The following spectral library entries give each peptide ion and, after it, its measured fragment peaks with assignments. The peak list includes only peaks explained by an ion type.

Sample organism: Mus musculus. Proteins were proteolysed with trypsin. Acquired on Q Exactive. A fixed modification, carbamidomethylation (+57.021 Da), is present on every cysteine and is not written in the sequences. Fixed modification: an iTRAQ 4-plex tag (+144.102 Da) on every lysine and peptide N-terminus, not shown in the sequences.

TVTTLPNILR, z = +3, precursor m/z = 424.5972
145.109	24	intact tag
158.093	17	y1-NH3+
175.119	53	y1+
184.108	9	int. PN-CO
200.140	13	int. NI-CO
201.124	8	int. VT
212.103	51	int. PN
218.161	14	a1+
228.134	7	int. NI
246.157	32	b1+
271.176	14	y2-NH3+
288.203	15	y2+
306.694	13	y5++
317.231	10	a2+
325.186	24	int. LPN
327.215	5	b2-H2O+
345.226	31	b2+
401.286	22	y3+
428.262	40	b3-H2O+
446.274	16	b3+
498.304	13	y4-NH3+
515.330	54	y4+
529.311	42	b4-H2O+
547.322	13	b4+
595.354	10	y5-NH3+
612.383	100	y5+
How sure: 99%

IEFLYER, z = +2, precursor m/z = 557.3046
102.055	6	imm(E)
112.087	6	imm(R-NH3)
120.081	35	imm(F)
136.076	67	imm(Y)
145.109	74	intact tag
158.092	17	y1-NH3+
175.119	87	y1+
230.198	14	a1+
258.193	19	b1+
265.118	6	int. YE-CO
277.118	9	int. EF
287.135	13	y2-NH3+
293.113	10	int. YE
387.236	18	b2+
390.202	24	int. EFL
450.198	20	y3-NH3+
467.225	15	y3+
506.310	10	a3+
534.305	43	b3+
580.309	19	y4+
619.396	7	a4+
647.389	30	b4+
727.378	52	y5+
838.408	10	y6-H2O+
856.420	100	y6+
How sure: 99%

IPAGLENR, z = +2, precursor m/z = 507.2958
141.102	2	int. PA-CO
145.108	30	intact tag
158.092	3	y1-NH3+
169.097	2	int. PA
175.119	8	y1+
226.119	4	int. PAG
230.198	8	a1+
258.193	7	b1+
272.135	4	y2-NH3+
289.162	13	y2+
339.202	3	int. PAGL
378.703	2	y7++
468.245	4	int. PAGLE
483.307	1	b4+
531.289	1	y4+
571.283	1	y5-NH3+
582.288	1	int. PAGLEN
588.310	8	y5+
659.348	10	y6+
738.390	3	y7-H2O+
739.375	9	y7-NH3+
756.400	100	y7+
How sure: 99%

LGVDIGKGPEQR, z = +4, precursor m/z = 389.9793
145.108	97	intact tag
158.092	25	y1-NH3+
175.119	76	y1+
230.198	12	a1+
258.193	19	b1+
265.140	6	y4++
286.151	11	y2-NH3+
303.177	48	y2+
315.215	27	b2+
386.289	36	a3+
387.248	12	int. GKG
414.211	10	y3-H2O+
414.283	47	b3+
429.749	16	y6++
432.220	17	y3+
458.260	76	y7++
514.801	9	y8++
529.272	9	y4+
529.311	100	b4+
569.268	6	y5-NH3+
586.295	24	y5+
613.342	12	y10-NH3++
How sure: 99%

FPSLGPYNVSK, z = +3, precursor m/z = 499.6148
120.081	16	imm(F)
127.087	6	int. GP-CO
136.076	17	imm(Y)
145.108	26	intact tag
155.082	7	int. GP
233.128	18	int. PY-CO
261.123	5	int. PY
264.183	6	a1+
291.215	46	y1+
292.178	31	b1+
355.198	6	int. PSLG
360.237	5	y2-H2O+
375.166	9	int. PYN
378.247	100	y2+
417.727	4	y6-NH3++
432.187	4	int. GPYN
458.252	13	b3-H2O+
476.263	25	b3+
477.315	24	y3+
561.353	10	a4+
571.336	10	b4-H2O+
574.333	11	y4-NH3+
589.348	14	b4+
591.359	24	y4+
628.359	5	b5-H2O+
646.369	88	b5+
737.396	10	y5-NH3+
754.423	8	y5+
878.491	5	a7+
906.484	6	b7+
1020.528	5	b8+
How sure: 99%